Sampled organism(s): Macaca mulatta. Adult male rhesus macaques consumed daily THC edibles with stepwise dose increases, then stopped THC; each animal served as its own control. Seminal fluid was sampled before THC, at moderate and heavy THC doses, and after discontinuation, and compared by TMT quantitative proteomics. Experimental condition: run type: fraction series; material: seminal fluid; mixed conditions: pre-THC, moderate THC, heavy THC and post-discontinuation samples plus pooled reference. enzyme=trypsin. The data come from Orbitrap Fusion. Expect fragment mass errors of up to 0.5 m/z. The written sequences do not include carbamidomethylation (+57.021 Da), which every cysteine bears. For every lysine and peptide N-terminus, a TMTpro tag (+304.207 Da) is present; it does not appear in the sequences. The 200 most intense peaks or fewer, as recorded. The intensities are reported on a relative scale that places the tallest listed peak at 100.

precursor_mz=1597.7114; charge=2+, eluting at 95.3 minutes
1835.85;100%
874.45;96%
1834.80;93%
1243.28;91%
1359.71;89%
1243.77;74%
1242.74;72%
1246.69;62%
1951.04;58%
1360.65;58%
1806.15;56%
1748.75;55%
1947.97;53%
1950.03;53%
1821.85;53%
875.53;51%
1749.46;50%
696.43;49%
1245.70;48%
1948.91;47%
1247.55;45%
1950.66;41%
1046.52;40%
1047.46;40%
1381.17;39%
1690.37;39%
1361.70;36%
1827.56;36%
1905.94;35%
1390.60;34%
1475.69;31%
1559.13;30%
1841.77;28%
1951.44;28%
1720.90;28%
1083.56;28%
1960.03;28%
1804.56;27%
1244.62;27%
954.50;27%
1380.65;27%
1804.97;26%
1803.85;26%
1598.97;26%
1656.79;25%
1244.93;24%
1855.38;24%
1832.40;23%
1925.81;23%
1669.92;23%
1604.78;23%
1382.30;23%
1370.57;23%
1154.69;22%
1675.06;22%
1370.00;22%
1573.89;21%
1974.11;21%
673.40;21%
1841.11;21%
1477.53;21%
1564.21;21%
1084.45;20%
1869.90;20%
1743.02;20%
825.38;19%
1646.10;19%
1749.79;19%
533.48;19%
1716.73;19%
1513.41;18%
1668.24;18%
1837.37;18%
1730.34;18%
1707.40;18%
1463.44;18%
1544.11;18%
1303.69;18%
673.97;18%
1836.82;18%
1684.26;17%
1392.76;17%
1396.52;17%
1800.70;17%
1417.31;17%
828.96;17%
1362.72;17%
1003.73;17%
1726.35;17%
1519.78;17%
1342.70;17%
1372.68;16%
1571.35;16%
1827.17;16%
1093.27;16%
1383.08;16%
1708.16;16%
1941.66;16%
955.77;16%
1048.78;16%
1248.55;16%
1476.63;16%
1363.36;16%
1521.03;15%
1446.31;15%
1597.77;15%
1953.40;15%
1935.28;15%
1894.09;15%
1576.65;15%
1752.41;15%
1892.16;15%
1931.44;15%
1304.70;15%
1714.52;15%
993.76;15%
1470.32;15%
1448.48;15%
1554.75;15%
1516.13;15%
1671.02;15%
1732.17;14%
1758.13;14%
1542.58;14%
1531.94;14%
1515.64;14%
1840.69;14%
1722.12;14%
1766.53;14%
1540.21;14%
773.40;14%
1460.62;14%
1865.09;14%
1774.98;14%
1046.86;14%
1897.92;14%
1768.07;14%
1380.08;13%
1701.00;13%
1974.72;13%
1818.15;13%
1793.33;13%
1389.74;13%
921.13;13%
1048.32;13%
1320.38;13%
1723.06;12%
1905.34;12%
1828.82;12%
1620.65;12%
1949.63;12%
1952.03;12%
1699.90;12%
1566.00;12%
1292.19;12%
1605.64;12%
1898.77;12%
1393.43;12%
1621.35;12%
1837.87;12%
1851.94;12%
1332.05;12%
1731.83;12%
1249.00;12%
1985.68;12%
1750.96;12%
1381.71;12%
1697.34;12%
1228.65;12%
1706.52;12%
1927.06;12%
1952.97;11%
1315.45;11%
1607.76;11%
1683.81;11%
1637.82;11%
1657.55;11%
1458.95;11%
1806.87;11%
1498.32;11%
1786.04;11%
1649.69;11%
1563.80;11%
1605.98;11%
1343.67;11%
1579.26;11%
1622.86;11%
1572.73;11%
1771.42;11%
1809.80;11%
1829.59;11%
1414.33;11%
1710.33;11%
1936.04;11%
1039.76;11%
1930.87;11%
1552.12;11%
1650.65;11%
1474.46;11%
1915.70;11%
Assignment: EVYEEEYGSSLEDDVVGDTSGYYQR via the M+1 peak
How sure: tentative, 40%
Lower-ranked matches: EVYEEEYGSSLEDDVVGDTSGYYQ(deam)R, tentative, 40%
Either deamidation, or the instrument picked a heavier isotope.
Marked peaks, assuming the first:
- y6, 773.40
- y7, 874.45
- y9, 1046.52
- y11, 1244.62
- y12, 1359.71
- y16, 1803.85
- y18, 1947.97
- b2, 533.48
- b3, 696.43
- b5, 954.50
- b6, 1083.56
- b7, 1246.69
- b8, 1303.69
- b9, 1390.60
- b13, 1834.80
- y12-NH3, 1342.70
- b7-H2O, 1228.65
- b9-H2O, 1372.68
- b11-H2O, 1572.73
- y7 iso1, 875.53
- b6 iso1, 1084.45
- b7 iso1, 1247.55
- b8 iso1, 1304.70
- y12-NH3 iso1, 1343.67
- y12 iso1, 1360.65
- b13 iso1, 1835.85
- y18 iso1, 1948.91